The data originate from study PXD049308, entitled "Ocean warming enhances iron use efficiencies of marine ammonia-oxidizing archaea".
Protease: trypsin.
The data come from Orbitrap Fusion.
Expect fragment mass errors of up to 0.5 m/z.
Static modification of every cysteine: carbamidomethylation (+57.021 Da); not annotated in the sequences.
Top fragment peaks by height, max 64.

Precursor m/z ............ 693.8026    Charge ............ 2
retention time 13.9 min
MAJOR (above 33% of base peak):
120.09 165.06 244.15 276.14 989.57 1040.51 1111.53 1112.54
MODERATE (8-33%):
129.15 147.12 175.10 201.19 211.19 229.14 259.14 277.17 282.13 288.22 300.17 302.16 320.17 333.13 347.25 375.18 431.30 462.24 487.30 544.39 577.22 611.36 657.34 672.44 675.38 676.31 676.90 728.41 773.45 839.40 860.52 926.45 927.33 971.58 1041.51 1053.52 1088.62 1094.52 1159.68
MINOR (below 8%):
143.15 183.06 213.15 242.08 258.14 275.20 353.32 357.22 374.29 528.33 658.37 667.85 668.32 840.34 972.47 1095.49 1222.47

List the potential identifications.
FQANSFDDETGR (confidence 0.99)

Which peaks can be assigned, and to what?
[(175.10, "y1"), (258.14, "b2-H2O"), (259.14, "b2-NH3"), (276.14, "b2"), (333.13, "y3"), (347.25, "b3"), (462.24, "y4"), (577.22, "y5"), (675.38, "y6-NH3"), (839.40, "y7"), (840.34, "y7 iso1"), (926.45, "y8"), (927.33, "y8 iso1"), (1040.51, "y9"), (1041.51, "y9 iso1"), (1094.52, "y10-NH3"), (1095.49, "y10-NH3 iso1"), (1111.53, "y10"), (1112.54, "y10 iso1"), (1222.47, "y11-NH3")]

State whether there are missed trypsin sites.
Missed sites: 0.